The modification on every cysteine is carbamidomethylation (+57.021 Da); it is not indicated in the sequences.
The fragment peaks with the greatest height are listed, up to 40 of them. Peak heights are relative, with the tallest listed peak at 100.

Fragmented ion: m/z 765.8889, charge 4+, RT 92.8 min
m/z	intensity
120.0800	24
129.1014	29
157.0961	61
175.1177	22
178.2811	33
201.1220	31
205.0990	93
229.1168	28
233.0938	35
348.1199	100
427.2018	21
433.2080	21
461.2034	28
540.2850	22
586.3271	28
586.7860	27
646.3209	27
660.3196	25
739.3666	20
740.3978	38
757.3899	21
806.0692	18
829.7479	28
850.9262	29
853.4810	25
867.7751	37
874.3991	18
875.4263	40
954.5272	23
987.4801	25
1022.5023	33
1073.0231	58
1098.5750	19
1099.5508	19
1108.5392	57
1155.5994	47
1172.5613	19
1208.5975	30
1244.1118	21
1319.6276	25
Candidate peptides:
#1 TMDILASLATSVDKGECLGGSTLSLLHDR (0.99)
Modified residues: only the fixed ones
Calculated mass: 3059.5267 Da
Error: -0.1 ppm
Cleavages seen: 16 of 28
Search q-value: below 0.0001
Protein's organism: Homo sapiens
Ion assignments: 348.1199 [b3], 205.0990 [a2], 1073.0231 [y20^2], 1108.5392 [y21^2], 1155.5994 [y11], 740.3978 [y6], 233.0938 [b2], 1022.5023 [y19^2], 201.1220 [int SL], 1208.5975 [y23^2], 461.2034 [b4], 829.7479 [y24^3], 229.1168 [int DI], 853.4810 [y7], 954.5272 [y8], 540.2850 [y4], 175.1177 [y1], 427.2018 [y3], 433.2080 [a4], 1244.1118 [y24^2], 739.3666 [y21^3], 1098.5750 [y10], 806.0692 [y23^3]

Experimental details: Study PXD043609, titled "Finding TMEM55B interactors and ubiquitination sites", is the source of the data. This one is from Homo sapiens. Conditions of this sample: strain: U2OS; material: cells; genotype: overexpression of TMEM55B-GFP; extract: GFP immunoprecipitation, gel bands. The sample was digested using trypsin. Which instrument and fragmentation? Orbitrap Fusion Lumos and HCD.